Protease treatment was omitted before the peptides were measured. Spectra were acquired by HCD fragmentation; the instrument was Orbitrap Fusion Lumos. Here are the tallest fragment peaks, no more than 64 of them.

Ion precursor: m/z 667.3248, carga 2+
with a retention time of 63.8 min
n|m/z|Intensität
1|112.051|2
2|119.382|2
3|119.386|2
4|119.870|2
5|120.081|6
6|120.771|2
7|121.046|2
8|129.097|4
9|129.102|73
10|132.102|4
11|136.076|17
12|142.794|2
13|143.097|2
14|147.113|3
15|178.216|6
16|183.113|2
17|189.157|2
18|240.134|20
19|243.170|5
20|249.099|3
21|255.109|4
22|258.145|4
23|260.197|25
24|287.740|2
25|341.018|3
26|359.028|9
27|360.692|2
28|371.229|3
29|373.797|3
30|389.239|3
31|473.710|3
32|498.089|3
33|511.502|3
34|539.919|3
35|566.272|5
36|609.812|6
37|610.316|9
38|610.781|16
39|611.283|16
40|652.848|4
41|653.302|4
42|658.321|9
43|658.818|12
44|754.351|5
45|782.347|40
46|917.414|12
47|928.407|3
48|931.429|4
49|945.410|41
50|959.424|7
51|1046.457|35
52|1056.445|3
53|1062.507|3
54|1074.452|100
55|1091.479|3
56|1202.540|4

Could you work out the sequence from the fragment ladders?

The precursor at m/z 667.3248 with charge 2+ has a neutral mass of 1332.635 Da.

y series, C-terminal end first, starting from the mass of water plus a proton (19.018):
y1 132.102: +113.084 = L/I
y2 260.197: +128.095 = K
y3 389.239: +129.042 = E
y 1062.507: +673.268 = an unresolved gap
Step from the final y ion to the whole peptide (MH+): 271.14 = a gap that fits D + R (order open)

b series, read from the N-terminus, beginning at a proton (1.007):
b 566.272: +565.265 = an unresolved gap
b 653.302: +87.030 = S
b 782.347: +129.045 = E
b 945.410: +163.063 = Y
b 1074.452: +129.042 = E
b 1202.540: +128.088 = K
The whole peptide (MH+ - H2O) lies 113.09 above the last b ion, matching L/I

From b 566.272, y 1062.507 and the neutral mass: 294.13 = a gap consistent with F + F

Combined: (271.14 Da)(294.13 Da)SEYEKL. These steps give only the mass of each gap. L stands for leucine or isoleucine, which have the same mass.

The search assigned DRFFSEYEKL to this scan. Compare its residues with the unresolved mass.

- DR: calculated 271.128, observed 271.14
- FF: calculated 294.137, observed 294.13
Whole peptide: calculated 1332.635 Da, measured 1332.635.

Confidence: 0.99
Peaks accounted for: 120.081 -> imm. F | 132.102 -> y1 | 136.076 -> imm. Y | 240.134 -> EK-18 internal | 243.170 -> y2-17 | 255.109 -> b2-17 | 258.145 -> EK internal | 260.197 -> y2 | 371.229 -> y3-18 | 389.239 -> y3 | 566.272 -> b4 | 609.812 -> y9(2+) | 610.316 -> y9(2+) iso1 | 653.302 -> b5 | 658.321 -> prec-18(2+) | 658.818 -> prec-17(2+) | 754.351 -> a6 | 782.347 -> b6 | 917.414 -> a7 | 945.410 -> b7 | 1046.457 -> a8 | 1056.445 -> b8-18 | 1062.507 -> y8 | 1074.452 -> b8 | 1202.540 -> b9